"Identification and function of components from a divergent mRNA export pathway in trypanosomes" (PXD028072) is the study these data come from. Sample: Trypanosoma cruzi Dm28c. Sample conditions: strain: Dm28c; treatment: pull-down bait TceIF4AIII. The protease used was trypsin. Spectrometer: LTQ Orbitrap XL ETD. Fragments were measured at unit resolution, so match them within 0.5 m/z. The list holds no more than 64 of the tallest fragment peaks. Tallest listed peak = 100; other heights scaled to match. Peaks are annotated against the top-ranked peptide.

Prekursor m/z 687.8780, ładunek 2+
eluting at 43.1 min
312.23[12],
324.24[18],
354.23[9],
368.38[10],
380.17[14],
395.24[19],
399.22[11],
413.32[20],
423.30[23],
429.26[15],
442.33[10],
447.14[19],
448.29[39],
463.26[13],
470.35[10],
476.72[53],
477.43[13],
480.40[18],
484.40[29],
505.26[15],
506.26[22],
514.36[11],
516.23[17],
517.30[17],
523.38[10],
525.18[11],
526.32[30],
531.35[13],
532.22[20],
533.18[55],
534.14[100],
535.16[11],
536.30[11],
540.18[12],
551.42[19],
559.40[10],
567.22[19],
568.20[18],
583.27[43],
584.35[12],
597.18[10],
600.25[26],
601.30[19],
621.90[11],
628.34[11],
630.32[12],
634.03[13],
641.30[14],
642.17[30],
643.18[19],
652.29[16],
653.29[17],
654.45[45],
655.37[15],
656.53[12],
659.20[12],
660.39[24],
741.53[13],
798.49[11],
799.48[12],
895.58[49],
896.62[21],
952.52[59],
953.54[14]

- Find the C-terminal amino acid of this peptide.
  It is arginine (R).

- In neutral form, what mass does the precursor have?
  Mass (neutral) 1373.741 Da, computed as (m/z − 1.00728) × 2.

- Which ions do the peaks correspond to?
  312.23 -> y2, 413.32 -> y3, 484.40 -> y4, 654.45 -> y6, 741.53 -> y7, 798.49 -> y8, 895.58 -> y9, 448.29 -> y9(2+), 952.52 -> y10, 476.72 -> y10(2+), 526.32 -> y11(2+), 324.24 -> b3, 423.30 -> b4, 480.40 -> b5, 463.26 -> b5-NH3, 559.40 -> b6-H2O, 583.27 -> y5 or y12(2+), 655.37 -> y6 13C, 896.62 -> y9 13C, 953.54 -> y10 13C

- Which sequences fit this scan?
  [Gln->pyro-Glu]-QVIVGPGSAVATHR - very high